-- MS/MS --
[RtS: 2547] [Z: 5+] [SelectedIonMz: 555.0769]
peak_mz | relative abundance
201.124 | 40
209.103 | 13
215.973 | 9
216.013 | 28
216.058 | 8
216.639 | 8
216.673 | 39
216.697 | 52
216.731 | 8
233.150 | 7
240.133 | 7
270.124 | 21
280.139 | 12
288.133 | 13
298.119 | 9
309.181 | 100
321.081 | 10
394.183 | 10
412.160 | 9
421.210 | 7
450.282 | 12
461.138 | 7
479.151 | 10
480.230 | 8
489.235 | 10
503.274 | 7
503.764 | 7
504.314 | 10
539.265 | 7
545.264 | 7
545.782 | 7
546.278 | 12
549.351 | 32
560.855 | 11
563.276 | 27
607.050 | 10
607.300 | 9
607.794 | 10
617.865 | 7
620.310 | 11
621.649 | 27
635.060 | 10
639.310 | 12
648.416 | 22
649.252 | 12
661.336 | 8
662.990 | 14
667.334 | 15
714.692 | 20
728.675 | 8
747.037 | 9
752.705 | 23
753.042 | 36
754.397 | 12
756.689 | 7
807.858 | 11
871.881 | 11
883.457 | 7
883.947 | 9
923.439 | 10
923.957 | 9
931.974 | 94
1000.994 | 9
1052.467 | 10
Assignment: SLEWNAAHPEEERPANEYVVKRF
Confidence: secure
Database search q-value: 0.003
Measured neutral mass: 2770.348 Da
Explained peaks: y(15)²⁺ (931.974), b(2) (201.124), y(19)³⁺ isotope (753.042), y(4) (549.351), y(15)³⁺ (621.649), y(19)³⁺ (752.705), y(5) (648.416), y(18)³⁺ (714.692), y(16)³⁺ (667.334), internal AAH (280.139), y(3) (450.282), y(12)²⁺ (754.397), y(13)³⁺ (546.278), internal NAAH (394.183), y(14)²⁺ (883.457), y(12)³⁺ (503.274)

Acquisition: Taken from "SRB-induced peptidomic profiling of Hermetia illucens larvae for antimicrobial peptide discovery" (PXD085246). Source species: Hermetia illucens. Whole larvae collected 24 h after injection were ground in liquid nitrogen and lysed in 8 M urea with protease inhibitor, sonicated and centrifuged; peptides were collected by ultrafiltration and analysed by EASY-nLC 1200 nanoLC-MS/MS on a Q Exactive HF-X. Recorded for this sample: material: whole larvae; time: fifth-instar larvae, 24 h after challenge; treatment: untreated control; extract: 8 M urea lysate, ultrafiltration filtrate (peptides). The peptides were analyzed without enzymatic digestion. Tandem mass spectra were obtained on Q Exactive HF-X by means of HCD fragmentation.